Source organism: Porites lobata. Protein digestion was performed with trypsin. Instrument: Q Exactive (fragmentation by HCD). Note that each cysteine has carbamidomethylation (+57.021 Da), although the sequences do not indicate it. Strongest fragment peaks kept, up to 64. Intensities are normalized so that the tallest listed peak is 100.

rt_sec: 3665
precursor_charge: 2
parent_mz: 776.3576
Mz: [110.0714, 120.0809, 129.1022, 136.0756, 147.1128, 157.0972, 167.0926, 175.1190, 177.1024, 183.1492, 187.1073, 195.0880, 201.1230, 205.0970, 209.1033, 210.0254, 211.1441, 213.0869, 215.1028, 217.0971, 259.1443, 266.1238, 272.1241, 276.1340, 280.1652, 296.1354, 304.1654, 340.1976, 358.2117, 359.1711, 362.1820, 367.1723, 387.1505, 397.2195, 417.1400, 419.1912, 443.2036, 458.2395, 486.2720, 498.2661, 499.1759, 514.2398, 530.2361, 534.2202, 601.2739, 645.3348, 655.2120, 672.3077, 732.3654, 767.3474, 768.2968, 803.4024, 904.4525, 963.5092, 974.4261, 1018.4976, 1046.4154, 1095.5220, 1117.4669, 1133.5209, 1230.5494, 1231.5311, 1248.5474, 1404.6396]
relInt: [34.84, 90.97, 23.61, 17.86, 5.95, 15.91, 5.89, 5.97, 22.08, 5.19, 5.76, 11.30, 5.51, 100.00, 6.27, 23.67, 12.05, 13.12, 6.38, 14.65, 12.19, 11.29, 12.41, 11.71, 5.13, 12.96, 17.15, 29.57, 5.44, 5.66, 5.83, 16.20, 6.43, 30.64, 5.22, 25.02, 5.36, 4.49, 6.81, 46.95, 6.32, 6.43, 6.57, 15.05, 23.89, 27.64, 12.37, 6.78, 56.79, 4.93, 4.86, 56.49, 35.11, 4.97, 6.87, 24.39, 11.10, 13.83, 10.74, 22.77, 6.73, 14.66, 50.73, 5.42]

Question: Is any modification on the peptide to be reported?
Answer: No, nothing to report.

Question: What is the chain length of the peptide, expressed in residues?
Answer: Length: 15 residues.

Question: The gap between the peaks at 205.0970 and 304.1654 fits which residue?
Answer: The gap is 99.0684, which matches valine (V), residue mass 99.0684.

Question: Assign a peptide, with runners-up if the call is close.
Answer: {"FGVDDNTASFTGHAL": "confident"}

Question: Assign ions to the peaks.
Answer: 340.1976 -> y3, 397.2195 -> y4, 498.2661 -> y5, 645.3348 -> y6, 732.3654 -> y7, 803.4024 -> y8, 904.4525 -> y9, 1018.4976 -> y10, 1133.5209 -> y11, 1248.5474 -> y12, 1404.6396 -> y14, 205.0970 -> b2, 304.1654 -> b3, 419.1912 -> b4, 534.2202 -> b5, 1231.5311 -> y12-NH3, 177.1024 -> a2, 767.3474 -> p-H2O 2+, 129.1022 -> internal GV-CO, 157.0972 -> internal GV, 167.0926 -> internal GH-CO, 187.1073 -> internal VD-CO, 195.0880 -> internal GH, 209.1033 -> internal HA, 215.1028 -> internal VD, 266.1238 -> internal GHA, 272.1241 -> internal GVD, 296.1354 -> internal TGH, 367.1723 -> internal TGHA, 387.1505 -> internal GVDD, 443.2036 -> internal FTGH, 110.0714 -> H immonium, 120.0809 -> F immonium

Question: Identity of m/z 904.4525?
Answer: At m/z 904.4525 the ion is y9, which denotes the last 9 residues (TASFTGHAL), charge 1+.